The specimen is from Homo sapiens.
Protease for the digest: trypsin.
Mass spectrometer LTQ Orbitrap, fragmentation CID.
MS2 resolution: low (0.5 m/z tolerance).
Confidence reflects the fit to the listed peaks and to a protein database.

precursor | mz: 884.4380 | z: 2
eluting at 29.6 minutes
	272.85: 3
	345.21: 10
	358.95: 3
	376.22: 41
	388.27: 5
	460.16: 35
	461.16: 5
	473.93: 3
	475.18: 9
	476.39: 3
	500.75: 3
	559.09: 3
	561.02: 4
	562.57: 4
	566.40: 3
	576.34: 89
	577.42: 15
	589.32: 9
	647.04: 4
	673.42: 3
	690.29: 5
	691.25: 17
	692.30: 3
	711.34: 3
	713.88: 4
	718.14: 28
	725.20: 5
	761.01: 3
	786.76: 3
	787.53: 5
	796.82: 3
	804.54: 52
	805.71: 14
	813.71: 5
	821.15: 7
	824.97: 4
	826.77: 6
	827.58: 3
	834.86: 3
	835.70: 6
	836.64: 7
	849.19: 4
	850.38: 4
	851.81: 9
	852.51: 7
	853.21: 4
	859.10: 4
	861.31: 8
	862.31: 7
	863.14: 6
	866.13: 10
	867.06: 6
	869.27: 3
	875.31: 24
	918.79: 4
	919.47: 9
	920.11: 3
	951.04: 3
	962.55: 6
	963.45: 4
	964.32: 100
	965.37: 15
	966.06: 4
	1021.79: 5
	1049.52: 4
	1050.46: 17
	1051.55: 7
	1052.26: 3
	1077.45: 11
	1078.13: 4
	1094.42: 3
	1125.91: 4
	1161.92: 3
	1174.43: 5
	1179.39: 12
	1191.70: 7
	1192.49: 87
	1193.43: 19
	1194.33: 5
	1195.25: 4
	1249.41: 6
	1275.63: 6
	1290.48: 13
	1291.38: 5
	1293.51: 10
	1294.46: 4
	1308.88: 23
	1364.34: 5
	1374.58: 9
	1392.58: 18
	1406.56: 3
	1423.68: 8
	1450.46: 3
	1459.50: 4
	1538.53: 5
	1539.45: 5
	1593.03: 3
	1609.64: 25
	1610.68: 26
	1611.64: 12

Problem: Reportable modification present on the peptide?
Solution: Yes (a TMT 6/10/11-plex tag on the N-terminus and a TMT 6/10/11-plex tag on K11).

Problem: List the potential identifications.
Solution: (+229.16)-DDEEMDIDTVK(+229.16), 99%

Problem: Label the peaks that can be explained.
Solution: 345.21 is b1, 376.22 is y1, 460.16 is b2, 461.16 is b2 isotope, 475.18 is y2, 576.34 is y3, 577.42 is y3 isotope, 589.32 is b3, 673.42 is y4-H2O, 690.29 is a4, 691.25 is y4, 692.30 is y4 isotope, 718.14 is b4, 787.53 is y5-NH3, 804.54 is y5, 805.71 is y5 isotope, 875.31 is precursor-H2O++, 919.47 is y6, 964.32 is b6, 965.37 is b6 isotope, 1050.46 is y7, 1051.55 is y7 isotope, 1077.45 is b7, 1174.43 is b8-H2O, 1179.39 is y8, 1192.49 is b8, 1193.43 is b8 isotope, 1293.51 is b9, 1294.46 is b9 isotope, 1374.58 is b10-H2O, 1392.58 is b10, 1406.56 is y10-NH3, 1423.68 is y10